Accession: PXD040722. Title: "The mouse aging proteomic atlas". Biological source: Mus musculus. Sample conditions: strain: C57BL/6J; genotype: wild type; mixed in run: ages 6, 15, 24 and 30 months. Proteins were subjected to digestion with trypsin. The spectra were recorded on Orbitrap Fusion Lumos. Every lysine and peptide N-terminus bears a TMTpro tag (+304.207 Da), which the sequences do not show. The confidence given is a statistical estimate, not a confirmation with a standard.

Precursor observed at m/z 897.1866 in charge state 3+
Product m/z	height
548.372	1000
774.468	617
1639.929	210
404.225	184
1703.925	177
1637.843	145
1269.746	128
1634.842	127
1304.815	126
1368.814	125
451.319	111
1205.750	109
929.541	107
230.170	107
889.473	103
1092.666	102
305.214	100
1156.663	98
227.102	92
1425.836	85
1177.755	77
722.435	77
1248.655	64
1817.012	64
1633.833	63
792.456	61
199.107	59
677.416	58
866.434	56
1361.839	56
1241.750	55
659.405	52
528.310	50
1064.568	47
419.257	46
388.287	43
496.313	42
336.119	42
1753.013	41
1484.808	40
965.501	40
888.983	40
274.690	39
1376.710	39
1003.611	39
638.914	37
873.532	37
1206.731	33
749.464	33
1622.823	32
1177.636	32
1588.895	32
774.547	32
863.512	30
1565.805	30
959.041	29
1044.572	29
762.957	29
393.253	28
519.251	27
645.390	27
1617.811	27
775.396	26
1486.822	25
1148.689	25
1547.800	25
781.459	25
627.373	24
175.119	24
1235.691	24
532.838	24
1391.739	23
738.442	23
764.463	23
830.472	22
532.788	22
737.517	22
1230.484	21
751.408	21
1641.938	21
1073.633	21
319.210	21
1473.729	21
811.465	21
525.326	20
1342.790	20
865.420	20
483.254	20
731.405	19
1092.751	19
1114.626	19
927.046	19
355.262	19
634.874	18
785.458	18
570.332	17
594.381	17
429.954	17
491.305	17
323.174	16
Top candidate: KGM(ox)NTLVGYDLVPEPK
Confidence in the match: 0.99
Modifications: oxidation on M3 | Molecular formula: C103[13C]21H204N22[15N]6O34S | Share of listed intensity explained: 57% | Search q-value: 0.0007 | Neutral mass: 2688.538 Da | Residues whose order the peaks leave open: G2-N4
Identified fragments: 199.107 = int. PE-CO, 227.102 = int. PE, 274.690 = y2 2+, 305.214 = whole tag, 336.119 = int. GYD, 451.319 = y1, 528.310 = b4 2+, 548.372 = y2, 659.405 = y3-H2O, 677.416 = y3, 737.517 = b1, 774.468 = y4, 873.532 = y5, 1092.666 = b5-CH4SO, 1156.663 = b5, 1205.750 = b6-CH4SO, 1241.750 = a6, 1269.746 = b6, 1304.815 = b7-CH4SO, 1361.839 = b8-CH4SO, 1368.814 = b7, 1425.836 = b8, 1588.895 = b9, 1639.929 = b10-CH4SO, 1703.925 = b10, 1753.013 = b11-CH4SO, 1817.012 = b11